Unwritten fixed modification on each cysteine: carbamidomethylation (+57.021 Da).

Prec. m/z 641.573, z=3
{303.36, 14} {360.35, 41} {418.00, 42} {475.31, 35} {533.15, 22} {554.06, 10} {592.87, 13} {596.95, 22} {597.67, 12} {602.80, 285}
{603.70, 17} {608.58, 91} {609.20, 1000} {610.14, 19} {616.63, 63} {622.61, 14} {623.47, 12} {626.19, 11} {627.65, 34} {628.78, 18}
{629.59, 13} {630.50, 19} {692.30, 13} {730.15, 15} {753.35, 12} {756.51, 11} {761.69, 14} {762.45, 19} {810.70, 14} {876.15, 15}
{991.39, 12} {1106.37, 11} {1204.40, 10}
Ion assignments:
360.35,y6^2
475.31,y8^2
533.15,y4
602.80,b10^2
609.20,precursor-98^3
616.63,y10^2
991.39,b9-98
1106.37,b10-98
Plausible peptides:
#1 FRESGDS(+79.97)DDDGEDDRK	95%
#2 FRES(+79.97)GDSDDDGEDDRK	5%
Too few site-determining ions to place the modification firmly.
Modified residues: phosphorylation on S7
Share of listed intensity explained: 75%
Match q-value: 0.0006
Neutral mass: 1921.697 Da
Residues the ladder does not order: F1-D6, S7-D8, G11-E12, D13-K16

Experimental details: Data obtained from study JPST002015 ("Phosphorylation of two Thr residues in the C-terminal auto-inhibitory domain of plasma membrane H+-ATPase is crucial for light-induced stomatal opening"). Sample: Arabidopsis thaliana. The sample: material: guard cell protoplasts; extract: phosphopeptides (HAMMOC enrichment). Proteolytic enzyme: trypsin. Mass spectrometer: LTQ Orbitrap. The fragment scans are low resolution (about ±0.5 m/z).